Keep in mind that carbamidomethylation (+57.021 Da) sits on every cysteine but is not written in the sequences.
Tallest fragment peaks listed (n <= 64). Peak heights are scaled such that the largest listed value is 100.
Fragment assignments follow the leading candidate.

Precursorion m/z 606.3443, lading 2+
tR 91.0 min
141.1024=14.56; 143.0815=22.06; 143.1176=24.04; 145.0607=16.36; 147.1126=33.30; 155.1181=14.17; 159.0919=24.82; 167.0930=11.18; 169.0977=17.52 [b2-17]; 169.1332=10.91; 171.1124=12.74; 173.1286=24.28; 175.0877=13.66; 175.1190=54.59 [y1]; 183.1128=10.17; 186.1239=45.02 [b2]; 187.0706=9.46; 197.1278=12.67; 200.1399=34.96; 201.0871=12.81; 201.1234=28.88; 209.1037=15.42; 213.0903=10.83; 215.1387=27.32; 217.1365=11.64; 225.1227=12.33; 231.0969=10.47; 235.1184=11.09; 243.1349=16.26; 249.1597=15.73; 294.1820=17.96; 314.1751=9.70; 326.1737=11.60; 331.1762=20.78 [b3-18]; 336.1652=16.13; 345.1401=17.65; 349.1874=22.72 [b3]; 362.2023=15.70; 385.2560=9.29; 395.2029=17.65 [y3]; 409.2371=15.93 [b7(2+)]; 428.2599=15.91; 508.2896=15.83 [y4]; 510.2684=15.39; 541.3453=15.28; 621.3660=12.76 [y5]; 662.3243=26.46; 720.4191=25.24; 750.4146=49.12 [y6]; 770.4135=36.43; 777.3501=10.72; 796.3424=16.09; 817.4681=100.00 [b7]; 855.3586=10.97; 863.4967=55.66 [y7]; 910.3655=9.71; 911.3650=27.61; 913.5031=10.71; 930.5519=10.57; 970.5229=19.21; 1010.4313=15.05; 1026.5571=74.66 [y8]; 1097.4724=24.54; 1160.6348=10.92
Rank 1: GKYLELLGYR [0.99]
Mass error: +2.5 ppm
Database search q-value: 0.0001
Source protein: Protein transport protein Sec31A (Sec31a, Q9Z2Q1)
Location: 486-495
Taxon: Rattus norvegicus
Probably co-isolated: AASDIAMTELPPTHPIR/3 at m/z 607.32, with b2 at 143.08; b4 at 345.14; y3 at 385.26; y8 at 930.55; y10 at 1160.63

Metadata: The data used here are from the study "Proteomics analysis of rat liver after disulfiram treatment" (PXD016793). Sampled organism(s): Rattus norvegicus. Sample details: strain: Sprague-Dawley; material: liver; treatment: disulfiram; dose: 100 mg/kg body weight; medium: standard diet; time: 12 weeks. The proteins underwent trypsin digestion. MS2 spectra: HCD, acquired on Q Exactive.